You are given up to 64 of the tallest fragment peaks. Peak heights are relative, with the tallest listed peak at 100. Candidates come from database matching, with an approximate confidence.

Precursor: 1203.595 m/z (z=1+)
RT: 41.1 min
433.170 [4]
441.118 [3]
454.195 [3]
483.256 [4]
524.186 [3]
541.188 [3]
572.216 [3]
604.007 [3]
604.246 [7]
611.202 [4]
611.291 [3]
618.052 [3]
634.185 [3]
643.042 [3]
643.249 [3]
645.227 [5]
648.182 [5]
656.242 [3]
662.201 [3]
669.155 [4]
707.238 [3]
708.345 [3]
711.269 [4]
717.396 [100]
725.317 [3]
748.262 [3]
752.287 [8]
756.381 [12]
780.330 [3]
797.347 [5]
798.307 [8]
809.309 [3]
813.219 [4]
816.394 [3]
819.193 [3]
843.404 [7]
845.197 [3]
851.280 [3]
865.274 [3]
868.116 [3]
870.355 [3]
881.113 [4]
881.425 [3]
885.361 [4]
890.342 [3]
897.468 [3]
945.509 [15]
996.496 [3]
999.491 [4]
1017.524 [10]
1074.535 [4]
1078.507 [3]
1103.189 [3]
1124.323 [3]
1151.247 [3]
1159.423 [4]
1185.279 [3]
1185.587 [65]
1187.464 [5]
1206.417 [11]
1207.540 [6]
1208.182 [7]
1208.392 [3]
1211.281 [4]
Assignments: y6 717.396 | y8 +ID 945.509 | y9 +E 1074.535 | b6 756.381 | b7 +S 843.404 | b9 +VG 999.491 | p-H2O 1185.587
Possible sequences: {"EEIDLRSVGW": "90%", "EEIDSRIRDA": "10%"}
Modifications: none; Elemental formula: C53H82N14O18; Share of listed intensity explained: 48%; Backbone bonds with an ion: 6 of 9; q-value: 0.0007; Precursor neutral mass: 1202.588 Da; Order taken from the database: I3-D4, L5-R6, V8-G9

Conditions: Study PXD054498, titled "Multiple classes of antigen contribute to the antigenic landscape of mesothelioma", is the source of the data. The sample derives from Homo sapiens. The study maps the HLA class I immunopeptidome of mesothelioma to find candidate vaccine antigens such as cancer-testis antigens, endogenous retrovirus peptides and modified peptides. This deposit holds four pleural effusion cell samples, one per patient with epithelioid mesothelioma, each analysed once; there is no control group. The sample: material: pleural effusion cells; clinical group: epithelioid malignant pleural mesothelioma; extract: HLA class I peptides (W6/32 immunoprecipitation). Keep in mind that nobody digested this sample with a protease before measuring it. These spectra were measured on Bruker Daltonics timsTOF series.